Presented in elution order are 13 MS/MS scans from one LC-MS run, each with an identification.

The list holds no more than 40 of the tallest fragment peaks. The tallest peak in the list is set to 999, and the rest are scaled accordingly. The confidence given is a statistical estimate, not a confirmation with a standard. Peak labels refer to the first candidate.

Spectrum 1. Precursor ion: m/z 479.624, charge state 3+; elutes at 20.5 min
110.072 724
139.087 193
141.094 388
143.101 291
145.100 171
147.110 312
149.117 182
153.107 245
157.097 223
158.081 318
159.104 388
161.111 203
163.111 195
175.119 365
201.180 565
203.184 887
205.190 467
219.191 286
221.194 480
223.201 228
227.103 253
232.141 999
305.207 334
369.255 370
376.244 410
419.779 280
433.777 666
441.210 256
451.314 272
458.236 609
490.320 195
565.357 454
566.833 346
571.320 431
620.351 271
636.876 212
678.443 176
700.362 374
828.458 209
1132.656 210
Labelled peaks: 175.12 y1, 232.14 y2, 458.24 y4, 571.32 y5, 700.36 y6, 369.26 b1(2+), 433.78 b2(2+), 490.32 b3(2+), 441.21 y4-17
Best match: [iTRAQ8plex]-K[iTRAQ8plex]ELPEGR
Match probability: 0.99

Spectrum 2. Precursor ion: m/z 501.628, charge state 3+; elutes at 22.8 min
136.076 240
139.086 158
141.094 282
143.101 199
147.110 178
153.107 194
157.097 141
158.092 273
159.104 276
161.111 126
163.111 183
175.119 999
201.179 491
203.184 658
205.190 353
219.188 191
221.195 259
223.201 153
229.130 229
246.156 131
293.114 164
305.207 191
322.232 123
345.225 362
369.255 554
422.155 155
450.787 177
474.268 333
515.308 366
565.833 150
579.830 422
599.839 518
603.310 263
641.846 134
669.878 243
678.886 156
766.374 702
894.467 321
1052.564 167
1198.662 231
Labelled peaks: 175.12 y1, 246.16 y2, 345.23 y3, 474.27 y4, 603.31 y5, 766.37 y6, 369.26 b1(2+), 450.79 b2(2+), 515.31 b3(2+), 579.83 b4(2+), 158.09 y1-17, 229.13 y2-17, 293.11 internal-YE, 422.16 internal-YEE, 136.08 Y immonium
Best match: [iTRAQ8plex]-K[iTRAQ8plex]YEEVAR
Match probability: 0.99

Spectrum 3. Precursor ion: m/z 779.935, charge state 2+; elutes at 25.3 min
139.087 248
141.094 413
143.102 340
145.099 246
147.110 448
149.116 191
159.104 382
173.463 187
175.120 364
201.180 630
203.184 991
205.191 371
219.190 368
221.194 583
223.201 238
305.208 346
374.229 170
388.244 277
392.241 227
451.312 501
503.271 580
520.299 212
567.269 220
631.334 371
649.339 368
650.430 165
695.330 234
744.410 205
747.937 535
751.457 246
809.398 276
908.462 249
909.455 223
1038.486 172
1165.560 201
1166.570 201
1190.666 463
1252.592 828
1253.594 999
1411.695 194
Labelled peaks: 451.31 y1, 751.46 y4, 567.27 b2, 695.33 b3, 909.46 b5, 503.27 b2-64, 631.33 b3-64, 744.41 b4-64, 747.94 parent-64(2+), 305.21 intact tag
Best match: [iTRAQ8plex]-M[Oxidation]DQITAQK[iTRAQ8plex]
Match probability: 0.90

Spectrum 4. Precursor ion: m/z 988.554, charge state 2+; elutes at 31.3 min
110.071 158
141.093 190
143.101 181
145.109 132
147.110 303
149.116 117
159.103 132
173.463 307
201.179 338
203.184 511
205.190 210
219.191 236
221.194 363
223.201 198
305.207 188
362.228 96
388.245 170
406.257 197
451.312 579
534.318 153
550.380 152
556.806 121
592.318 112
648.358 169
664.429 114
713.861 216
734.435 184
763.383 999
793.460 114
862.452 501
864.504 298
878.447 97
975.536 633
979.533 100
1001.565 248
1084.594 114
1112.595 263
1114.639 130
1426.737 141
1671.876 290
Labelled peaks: 451.31 y1, 550.38 y2, 664.43 y3, 793.46 y4, 864.50 y5, 1001.57 y6, 1114.64 y7, 406.26 b1, 534.32 b2, 648.36 b3, 763.38 b4, 862.45 b5, 975.54 b6, 1112.60 b7, 556.81 b7(2+), 592.32 b8(2+), 713.86 b10(2+), 1084.59 a7, 979.53 parent-18(2+), 110.07 H immonium
Best match: [iTRAQ8plex]-TQNDVLHAENVK[iTRAQ8plex]
Match probability: 0.99

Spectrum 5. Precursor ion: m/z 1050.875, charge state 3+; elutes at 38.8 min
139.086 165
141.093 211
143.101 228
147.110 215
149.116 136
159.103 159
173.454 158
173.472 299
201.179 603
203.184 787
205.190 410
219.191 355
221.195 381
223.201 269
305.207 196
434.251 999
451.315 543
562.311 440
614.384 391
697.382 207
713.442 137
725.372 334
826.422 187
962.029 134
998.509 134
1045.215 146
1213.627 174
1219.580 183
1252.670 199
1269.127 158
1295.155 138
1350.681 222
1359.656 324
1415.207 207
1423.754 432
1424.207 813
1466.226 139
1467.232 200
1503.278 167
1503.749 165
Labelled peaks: 451.32 y1, 614.38 y2, 713.44 y3, 1252.67 y8, 962.03 y14(2+), 1213.63 y19(2+), 1295.16 y20(2+), 434.25 b1, 562.31 b2, 725.37 b3, 826.42 b4, 998.51 b6, 1219.58 b19(2+), 1269.13 b20(2+), 1350.68 b21(2+), 697.38 a3, 1045.22 parent-17(3+)
Best match: [iTRAQ8plex]-EQYTTATEGTQVERPENQAVYK[iTRAQ8plex]
Match probability: 0.90

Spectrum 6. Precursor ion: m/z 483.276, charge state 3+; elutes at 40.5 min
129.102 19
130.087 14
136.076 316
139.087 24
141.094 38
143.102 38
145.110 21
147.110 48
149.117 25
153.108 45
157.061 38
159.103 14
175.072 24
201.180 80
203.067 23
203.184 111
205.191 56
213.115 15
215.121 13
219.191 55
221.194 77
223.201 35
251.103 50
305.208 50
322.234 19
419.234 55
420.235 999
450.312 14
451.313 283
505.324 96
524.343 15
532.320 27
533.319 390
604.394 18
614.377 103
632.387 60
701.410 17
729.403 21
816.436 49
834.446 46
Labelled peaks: 451.31 y1, 614.38 y2, 729.40 y3, 816.44 y4, 420.24 b1, 533.32 b2, 632.39 b3, 834.45 b5, 701.41 b4-18, 505.32 a2, 604.39 a3, 175.07 internal-SD-28, 203.07 internal-SD, 136.08 Y immonium, 305.21 intact tag
Best match: [iTRAQ8plex]-DIVSDYK[iTRAQ8plex]
Match probability: 0.99

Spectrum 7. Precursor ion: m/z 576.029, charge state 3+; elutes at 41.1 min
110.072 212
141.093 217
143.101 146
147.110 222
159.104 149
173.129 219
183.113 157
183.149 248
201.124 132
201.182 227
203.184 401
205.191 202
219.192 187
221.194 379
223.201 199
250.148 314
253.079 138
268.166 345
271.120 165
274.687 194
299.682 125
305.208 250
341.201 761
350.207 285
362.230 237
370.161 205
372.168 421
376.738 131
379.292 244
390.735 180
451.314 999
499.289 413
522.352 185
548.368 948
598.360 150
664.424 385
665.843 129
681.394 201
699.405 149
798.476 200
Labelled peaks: 451.31 y1, 548.37 y2, 274.69 y2(2+), 362.23 b1, 499.29 b2, 250.15 b2(2+), 598.36 b3, 299.68 b3(2+), 699.41 b4, 350.21 b4(2+), 798.48 b5, 681.39 b4-18, 341.20 b4-18(2+), 390.74 b5-18(2+), 173.13 internal-VT-28, 183.11 internal-VT-18, 201.12 internal-VT, 268.17 internal-PIG, 110.07 H immonium
Best match: [iTRAQ8plex]-GHVTVPIGIPK[iTRAQ8plex]
Match probability: 0.99

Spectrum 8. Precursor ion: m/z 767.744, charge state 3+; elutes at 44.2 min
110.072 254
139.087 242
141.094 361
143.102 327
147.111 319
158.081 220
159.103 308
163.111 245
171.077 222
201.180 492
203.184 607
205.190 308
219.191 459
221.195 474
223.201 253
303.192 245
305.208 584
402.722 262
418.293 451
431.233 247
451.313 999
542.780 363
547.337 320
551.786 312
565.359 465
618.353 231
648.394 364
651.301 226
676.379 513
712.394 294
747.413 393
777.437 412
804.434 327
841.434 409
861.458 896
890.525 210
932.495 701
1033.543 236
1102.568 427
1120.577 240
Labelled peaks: 451.31 y1, 565.36 y2, 712.39 y3, 841.43 y4, 418.29 b1, 547.34 b2, 676.38 b3, 747.41 b4, 804.43 b5, 861.46 b6, 932.50 b7, 1033.54 b8, 1120.58 b9, 648.39 y3-64, 777.44 y4-64, 890.53 y5-64, 1102.57 b9-18
Best match: [iTRAQ8plex]-LEEAGGATSVQIEM[Oxidation]NK[iTRAQ8plex]
Match probability: 0.99

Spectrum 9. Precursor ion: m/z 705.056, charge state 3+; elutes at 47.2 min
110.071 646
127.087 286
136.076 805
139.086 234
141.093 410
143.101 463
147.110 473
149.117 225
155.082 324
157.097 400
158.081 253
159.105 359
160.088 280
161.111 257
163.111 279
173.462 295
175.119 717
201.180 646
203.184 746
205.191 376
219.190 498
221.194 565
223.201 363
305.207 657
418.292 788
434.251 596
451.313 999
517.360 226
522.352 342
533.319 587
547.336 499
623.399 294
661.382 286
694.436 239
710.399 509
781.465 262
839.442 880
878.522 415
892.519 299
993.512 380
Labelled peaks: 451.31 y1, 522.35 y2, 623.40 y3, 694.44 y4, 781.47 y5, 878.52 y6, 434.25 b1, 547.34 b2, 710.40 b3, 839.44 b4, 993.51 b6, 136.08 Y immonium
Best match: [iTRAQ8plex]-ELYEPGLEPSATAK[iTRAQ8plex]
Match probability: 0.99

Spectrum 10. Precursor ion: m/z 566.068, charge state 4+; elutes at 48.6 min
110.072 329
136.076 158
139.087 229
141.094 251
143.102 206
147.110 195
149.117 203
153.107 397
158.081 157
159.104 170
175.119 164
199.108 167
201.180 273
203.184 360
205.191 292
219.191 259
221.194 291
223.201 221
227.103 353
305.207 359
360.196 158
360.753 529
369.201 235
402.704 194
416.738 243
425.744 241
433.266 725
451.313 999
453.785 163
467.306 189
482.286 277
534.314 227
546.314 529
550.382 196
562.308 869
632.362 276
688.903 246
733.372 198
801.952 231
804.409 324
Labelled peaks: 451.31 y1, 360.75 y3(2+), 453.79 y5(2+), 632.36 y8(2+), 688.90 y9(2+), 801.95 y11(2+), 425.74 y12(4+), 433.27 b1, 562.31 b2, 534.31 a2
Best match: [iTRAQ8plex]-QEPPEIELDADLRK[iTRAQ8plex]
Match probability: 0.99

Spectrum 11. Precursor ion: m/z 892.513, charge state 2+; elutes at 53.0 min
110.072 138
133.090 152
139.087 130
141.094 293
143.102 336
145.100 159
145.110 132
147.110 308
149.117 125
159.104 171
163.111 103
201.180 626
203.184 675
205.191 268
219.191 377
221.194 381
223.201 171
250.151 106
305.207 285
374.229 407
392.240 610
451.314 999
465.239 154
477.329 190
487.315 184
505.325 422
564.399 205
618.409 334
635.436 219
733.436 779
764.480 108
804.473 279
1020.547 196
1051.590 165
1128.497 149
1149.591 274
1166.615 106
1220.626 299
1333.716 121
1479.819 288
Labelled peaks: 451.31 y1, 564.40 y2, 635.44 y3, 764.48 y4, 1051.59 y7, 1166.62 y8, 392.24 b1, 505.33 b2, 618.41 b3, 733.44 b4, 804.47 b5, 1020.55 b7, 1149.59 b8, 1220.63 b9, 1333.72 b10, 487.32 b2-18, 477.33 a2
Best match: [iTRAQ8plex]-SLLDASEEAIK[iTRAQ8plex]
Match probability: 0.99

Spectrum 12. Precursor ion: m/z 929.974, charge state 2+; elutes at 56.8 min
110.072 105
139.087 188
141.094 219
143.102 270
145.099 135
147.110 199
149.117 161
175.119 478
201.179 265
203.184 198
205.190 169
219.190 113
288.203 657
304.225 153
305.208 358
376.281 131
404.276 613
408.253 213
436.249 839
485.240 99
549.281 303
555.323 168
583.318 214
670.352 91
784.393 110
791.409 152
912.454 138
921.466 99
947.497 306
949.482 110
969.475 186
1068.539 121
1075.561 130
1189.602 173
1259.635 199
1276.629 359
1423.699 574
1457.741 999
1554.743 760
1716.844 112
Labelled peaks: 175.12 y1, 288.20 y2, 791.41 y6, 947.50 y8, 1075.56 y9, 1189.60 y10, 1276.63 y11, 1423.70 y12, 436.25 b1, 583.32 b2, 670.35 b3, 784.39 b4, 912.45 b5, 969.48 b6, 1068.54 b7, 1554.74 b11-17, 408.25 a1, 555.32 a2, 921.47 parent-17(2+)
Best match: [iTRAQ8plex]-MFSNQGVC[Carbamidomethyl]TLEIR
Match probability: 0.99

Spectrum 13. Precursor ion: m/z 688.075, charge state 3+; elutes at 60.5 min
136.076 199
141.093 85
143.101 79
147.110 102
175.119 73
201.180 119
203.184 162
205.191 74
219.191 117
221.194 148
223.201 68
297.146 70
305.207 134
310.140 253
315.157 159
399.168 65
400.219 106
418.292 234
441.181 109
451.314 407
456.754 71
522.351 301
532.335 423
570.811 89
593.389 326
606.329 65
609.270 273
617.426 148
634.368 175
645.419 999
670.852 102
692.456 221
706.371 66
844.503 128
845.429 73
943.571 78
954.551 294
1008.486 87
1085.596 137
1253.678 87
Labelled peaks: 451.31 y1, 522.35 y2, 593.39 y3, 692.46 y4, 418.29 b1, 532.34 b2, 645.42 b3, 954.55 b6, 1085.60 b7, 1253.68 b9-18, 617.43 a3, 310.14 internal-PPD, 441.18 internal-PPDM
Best match: [iTRAQ8plex]-INIPPDMVSVVAAK[iTRAQ8plex]
Match probability: 0.99

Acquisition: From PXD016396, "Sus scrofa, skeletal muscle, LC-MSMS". The sample comes from Sus scrofa domesticus. Recorded for this sample: run type: fraction series; strain: Duroc x Landrace x Large White crossbred; material: longissimus dorsi skeletal muscle; multiplexed diets: control (1.31% lysine), lysine deficiency (0.83% lysine), lysine rescue, pooled reference; fraction: 8. Digestion of the proteins employed trypsin. Fragmentation was carried out by HCD, with Orbitrap Fusion as the instrument.